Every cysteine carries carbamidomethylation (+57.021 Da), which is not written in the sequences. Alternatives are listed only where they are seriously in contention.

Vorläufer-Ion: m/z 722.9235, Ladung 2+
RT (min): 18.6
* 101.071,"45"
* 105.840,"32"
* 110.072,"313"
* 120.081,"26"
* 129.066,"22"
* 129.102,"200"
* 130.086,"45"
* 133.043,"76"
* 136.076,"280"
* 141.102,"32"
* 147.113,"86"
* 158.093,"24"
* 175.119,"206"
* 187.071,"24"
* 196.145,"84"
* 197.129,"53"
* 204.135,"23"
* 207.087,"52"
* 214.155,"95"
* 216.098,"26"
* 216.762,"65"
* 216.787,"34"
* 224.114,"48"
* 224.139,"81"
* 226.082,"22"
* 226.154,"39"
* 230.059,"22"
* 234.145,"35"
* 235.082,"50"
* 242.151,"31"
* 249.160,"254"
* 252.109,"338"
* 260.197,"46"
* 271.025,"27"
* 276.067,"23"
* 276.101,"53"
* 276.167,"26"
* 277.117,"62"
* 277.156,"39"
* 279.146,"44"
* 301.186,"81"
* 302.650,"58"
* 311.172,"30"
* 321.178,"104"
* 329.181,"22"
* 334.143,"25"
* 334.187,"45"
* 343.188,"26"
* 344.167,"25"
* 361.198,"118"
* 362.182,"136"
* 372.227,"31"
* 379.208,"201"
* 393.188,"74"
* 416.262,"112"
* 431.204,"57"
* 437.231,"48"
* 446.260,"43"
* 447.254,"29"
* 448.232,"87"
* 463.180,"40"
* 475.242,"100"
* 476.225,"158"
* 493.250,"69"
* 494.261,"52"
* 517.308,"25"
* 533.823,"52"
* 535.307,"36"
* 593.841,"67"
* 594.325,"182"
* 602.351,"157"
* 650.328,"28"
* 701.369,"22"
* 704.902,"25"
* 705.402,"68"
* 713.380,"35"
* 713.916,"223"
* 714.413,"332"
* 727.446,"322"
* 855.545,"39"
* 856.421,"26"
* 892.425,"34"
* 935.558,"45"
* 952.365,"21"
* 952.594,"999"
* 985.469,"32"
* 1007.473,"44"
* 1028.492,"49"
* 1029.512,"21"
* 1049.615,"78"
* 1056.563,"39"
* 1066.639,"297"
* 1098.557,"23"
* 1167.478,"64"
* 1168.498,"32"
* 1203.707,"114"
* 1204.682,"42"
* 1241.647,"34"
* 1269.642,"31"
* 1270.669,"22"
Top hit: QIHNPKPLQITR
Confidence: almost certain, 99%
Modified residues: none; Chemical formula: C64H109N21O17; Calculated monoisotopic mass: 1443.8310 Da; Mass error: +1.0 ppm; Bonds covered: 8 of 11; Species: Echinococcus multilocularis; Precursor neutral mass: 1443.832 Da
Peak labels: 101.071 (a1); 110.072 (imm. H); 158.093 (y1-NH3); 175.119 (y1); 214.155 (a2); 224.114 (internal-HN-CO); 224.139 (b2-H2O); 226.154 (internal-PK); 242.151 (b2); 252.109 (internal-HN); 276.167 (y2); 361.198 (b3-H2O); 362.182 (b3-NH3); 372.227 (y3-NH3); 379.208 (b3); 475.242 (b4-H2O); 476.225 (b4-NH3); 493.250 (b4); 517.308 (y4); 533.823 (y9^2+); 593.841 (y10-NH3^2+); 602.351 (y10^2+); 701.369 (b6-NH3); 713.916 (parent-H2O^2+); 714.413 (parent-NH3^2+); 727.446 (y6); 855.545 (y7); 935.558 (y8-NH3); 952.594 (y8); 1049.615 (y9-NH3); 1066.639 (y9); 1203.707 (y10)

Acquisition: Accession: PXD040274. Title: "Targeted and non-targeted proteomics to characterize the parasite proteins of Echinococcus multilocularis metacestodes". Species: Echinococcus multilocularis. Sample conditions: material: metacestode vesicle tissue; method: nanoLC C18, Q Exactive, data-dependent label-free. Proteins were proteolysed with trypsin. Fragmentation was done with HCD.